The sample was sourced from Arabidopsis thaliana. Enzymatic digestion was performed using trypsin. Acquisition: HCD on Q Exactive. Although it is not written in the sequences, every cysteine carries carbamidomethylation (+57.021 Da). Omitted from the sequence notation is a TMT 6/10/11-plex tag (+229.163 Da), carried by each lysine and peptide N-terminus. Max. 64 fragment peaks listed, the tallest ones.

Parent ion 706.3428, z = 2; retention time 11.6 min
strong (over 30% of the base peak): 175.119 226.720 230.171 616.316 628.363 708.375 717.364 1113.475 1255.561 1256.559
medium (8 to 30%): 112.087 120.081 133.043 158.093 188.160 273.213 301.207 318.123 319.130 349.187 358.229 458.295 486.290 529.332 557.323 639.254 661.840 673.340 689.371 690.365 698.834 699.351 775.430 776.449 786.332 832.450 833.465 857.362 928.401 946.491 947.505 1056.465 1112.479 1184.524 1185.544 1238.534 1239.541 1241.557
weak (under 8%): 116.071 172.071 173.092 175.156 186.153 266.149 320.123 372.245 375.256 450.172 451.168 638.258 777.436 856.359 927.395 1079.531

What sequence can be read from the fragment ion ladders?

The precursor appears at m/z 706.3428 with charge 2+; its neutral mass is 1410.671 Da.

In the b series, reading runs from the N-terminus and begins at a proton (1.007):
b1 301.207: +300.200 = A with the terminal +229.16
b2 358.229: +57.022 = G
b3 486.290: +128.061 = Q
b4 557.323: +71.033 = A
b5 628.363: +71.040 = A
b6 775.430: +147.067 = F
b7 832.450: +57.020 = G
b8 946.491: +114.041 = N
MH+ minus water minus the last b ion: 447.18 = an unresolved gap

Result: AGQAAFGN<gap 447.18>, incomplete where a mass is shown.

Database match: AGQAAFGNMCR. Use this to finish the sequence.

Gap 447.18 -> MC(+57.02)R (447.172)
Total: 1410.670 Da calculated, 1410.671 Da from the precursor.

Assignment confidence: 90%
Peak assignments: imm. R-NH3 112.087, imm. F 120.081, imm. C(cam) 133.043, y1-NH3 158.093, y1 175.119, whole tag 230.171, a1 273.213, b1 301.207, y2-NH3 318.123, y5++ 319.130, b2 358.229, a3 458.295, b3 486.290, a4 529.332, b4 557.323, b5 628.363, b6 775.430, b7 832.450, b8 946.491